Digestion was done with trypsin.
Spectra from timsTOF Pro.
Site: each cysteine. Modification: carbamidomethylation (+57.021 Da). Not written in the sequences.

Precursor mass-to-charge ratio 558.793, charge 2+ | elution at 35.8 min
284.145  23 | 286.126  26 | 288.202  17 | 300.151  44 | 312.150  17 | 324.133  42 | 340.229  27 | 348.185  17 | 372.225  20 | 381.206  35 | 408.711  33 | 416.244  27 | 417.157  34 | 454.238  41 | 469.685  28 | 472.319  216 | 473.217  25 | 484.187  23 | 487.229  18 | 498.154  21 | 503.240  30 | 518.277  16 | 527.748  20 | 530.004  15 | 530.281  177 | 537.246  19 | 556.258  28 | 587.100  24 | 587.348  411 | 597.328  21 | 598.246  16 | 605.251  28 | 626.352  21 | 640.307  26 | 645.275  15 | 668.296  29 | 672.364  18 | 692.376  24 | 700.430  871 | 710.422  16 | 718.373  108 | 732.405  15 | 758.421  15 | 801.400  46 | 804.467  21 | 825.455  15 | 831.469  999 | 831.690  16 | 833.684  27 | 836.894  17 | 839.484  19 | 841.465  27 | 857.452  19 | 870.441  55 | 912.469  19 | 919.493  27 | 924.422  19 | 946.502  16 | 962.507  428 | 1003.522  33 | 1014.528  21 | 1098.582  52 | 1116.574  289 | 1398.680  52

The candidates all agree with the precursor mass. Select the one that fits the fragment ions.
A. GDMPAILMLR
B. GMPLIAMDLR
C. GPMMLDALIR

C.

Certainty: 99%
Assigned peaks: [(288.202, "y2"), (472.319, "y4"), (587.348, "y5"), (700.430, "y6"), (831.469, "y7"), (416.244, "y7(2+)"), (962.507, "y8"), (530.281, "y9(2+)"), (286.126, "b3"), (417.157, "b4"), (645.275, "b6"), (300.151, "int(LDA)")]